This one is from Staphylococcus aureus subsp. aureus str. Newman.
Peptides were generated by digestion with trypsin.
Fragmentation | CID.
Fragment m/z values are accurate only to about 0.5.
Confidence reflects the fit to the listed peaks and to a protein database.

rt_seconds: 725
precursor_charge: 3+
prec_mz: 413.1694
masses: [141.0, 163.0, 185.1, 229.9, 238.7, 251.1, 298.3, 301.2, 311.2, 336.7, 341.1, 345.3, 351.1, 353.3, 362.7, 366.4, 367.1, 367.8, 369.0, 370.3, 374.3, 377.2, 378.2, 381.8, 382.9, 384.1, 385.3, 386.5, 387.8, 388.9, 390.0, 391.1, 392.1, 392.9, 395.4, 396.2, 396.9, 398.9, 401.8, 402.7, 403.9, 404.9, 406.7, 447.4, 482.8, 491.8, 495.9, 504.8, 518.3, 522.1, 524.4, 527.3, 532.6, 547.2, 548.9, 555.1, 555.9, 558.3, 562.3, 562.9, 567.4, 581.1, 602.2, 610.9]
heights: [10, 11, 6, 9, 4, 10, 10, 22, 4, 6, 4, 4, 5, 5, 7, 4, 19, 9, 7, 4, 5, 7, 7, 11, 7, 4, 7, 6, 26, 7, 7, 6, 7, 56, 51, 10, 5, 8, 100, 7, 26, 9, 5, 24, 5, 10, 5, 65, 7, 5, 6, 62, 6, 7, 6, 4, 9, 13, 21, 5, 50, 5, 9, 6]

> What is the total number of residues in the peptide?
Residue count: 11.

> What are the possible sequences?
{"NDDC[Carbamidomethyl]PC[Carbamidomethyl]GSGKK": "98%"}

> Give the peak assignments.
229.9  b_2
367.1  y_7^2+
381.8  b_6^2+
447.4  y_8^2+
504.8  y_9^2+
562.3  y_10^2+
602.2  b_5

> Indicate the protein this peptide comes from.
Protein translocase subunit SecA 1 (secA1, A6QF62), residues 826 to 836.

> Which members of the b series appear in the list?
b2, b5 and b6.

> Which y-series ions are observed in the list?
y7, y8, y9 and y10.

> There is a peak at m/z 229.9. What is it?
What appears at m/z 229.9 is b_2, namely the first 2 residues (ND), charge 1+.